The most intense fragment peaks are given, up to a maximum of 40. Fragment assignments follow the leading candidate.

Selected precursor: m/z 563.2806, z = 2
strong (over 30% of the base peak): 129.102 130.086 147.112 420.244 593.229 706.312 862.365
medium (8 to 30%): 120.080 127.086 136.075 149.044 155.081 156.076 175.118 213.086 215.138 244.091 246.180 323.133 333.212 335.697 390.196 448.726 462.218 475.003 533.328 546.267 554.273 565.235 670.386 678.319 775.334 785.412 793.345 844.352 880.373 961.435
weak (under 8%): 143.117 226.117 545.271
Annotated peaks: {"147.112": "y1 +K", "246.180": "y2 +V", "333.212": "y3 +S", "420.244": "y4 +S", "533.328": "y5 +I", "670.386": "y6 +H", "335.697": "y6++", "785.412": "y7 +D", "213.086": "b2 +(-17.03)-QT", "593.229": "b5 +QDH", "706.312": "b6 +I", "793.345": "b7 +S", "880.373": "b8 +S", "129.102": "y1-H2O", "130.086": "y1-NH3", "448.726": "y8-NH3++", "323.133": "b3-H2O", "775.334": "b7-H2O", "862.365": "b8-H2O", "961.435": "b9-H2O", "565.235": "a5", "678.319": "a6", "554.273": "parent-H2O++", "244.091": "int QD"}
Ranked matches:
  (-17.03)-QTQDHISSVK, 99%
Elemental formula: C47H76N14O18; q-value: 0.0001; Precursor neutral mass: 1124.547 Da; Residues whose order the peaks leave open: Q1-T2

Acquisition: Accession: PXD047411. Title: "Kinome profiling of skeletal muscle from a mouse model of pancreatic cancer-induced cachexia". The origin of the sample is Mus musculus. The sample was digested using trypsin. Spectra were acquired by HCD fragmentation; the instrument was Q Exactive HF.